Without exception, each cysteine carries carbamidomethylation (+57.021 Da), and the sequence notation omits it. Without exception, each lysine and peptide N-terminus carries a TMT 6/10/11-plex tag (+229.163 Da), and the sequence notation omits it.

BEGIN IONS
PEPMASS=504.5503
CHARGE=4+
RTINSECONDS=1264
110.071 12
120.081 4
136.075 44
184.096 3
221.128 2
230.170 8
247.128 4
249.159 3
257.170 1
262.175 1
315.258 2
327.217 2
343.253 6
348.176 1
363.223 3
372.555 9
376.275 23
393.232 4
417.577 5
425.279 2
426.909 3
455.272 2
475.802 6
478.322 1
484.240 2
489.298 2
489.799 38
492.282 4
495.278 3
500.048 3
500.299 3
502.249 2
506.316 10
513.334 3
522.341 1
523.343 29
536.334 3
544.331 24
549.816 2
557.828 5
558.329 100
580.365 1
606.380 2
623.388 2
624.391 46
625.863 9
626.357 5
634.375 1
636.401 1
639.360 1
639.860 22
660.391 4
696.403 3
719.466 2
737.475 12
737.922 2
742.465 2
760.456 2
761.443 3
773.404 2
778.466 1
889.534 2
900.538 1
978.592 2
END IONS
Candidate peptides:
1) LPGRPVEHYLTFK, probability 99%
Formula: C90[13C]8H153N21[15N]2O22
Theoretical neutral mass: 2014.1770 Da
Error: -2.4 ppm
Share of listed intensity explained: 77%
Backbone bonds with an ion: 9 of 12
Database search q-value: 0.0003
Protein: sphingolipid C(9)-methyltransferase (CTHT_0071450, G0SFN1)
Location: 117-129
Measured neutral mass: 2014.172 Da
Residues the ladder does not order: P2-R4, P5-V6
Matched peaks: H immonium 110.071 | F immonium 120.081 | Y immonium 136.075 | tag ion 230.170 | y2(2+) 262.175 | a1 315.258 | b4(2+) 327.217 | b1 343.253 | b8(3+) 372.555 | y1 376.275 | b6(2+) 425.279 | b9(3+) 426.909 | b7(2+) 489.799 | precursor-18(4+) 500.048 | precursor-17(4+) 500.299 | y2-17 506.316 | y2 523.343 | b8-17(2+) 549.816 | b8(2+) 558.329 | y3-18 606.380 | y3 624.391 | b4-17 636.401 | b9(2+) 639.860 | b10(2+) 696.403 | y4-18 719.466 | y4 737.475 | b11-18(2+) 737.922 | y5 900.538 | b7 978.592

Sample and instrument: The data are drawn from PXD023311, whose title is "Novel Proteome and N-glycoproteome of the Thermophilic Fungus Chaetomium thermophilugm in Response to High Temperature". Organism: Thermochaetoides thermophila. Experimental condition: strain: CGMCC 3.17990; material: mycelium; medium: CCM medium; time: 3 days growth; temperature: 30, 50 and 55 °C mixed in one TMT set; fraction: 11. Protease used: trypsin. Which instrument and fragmentation? Q Exactive Plus and HCD.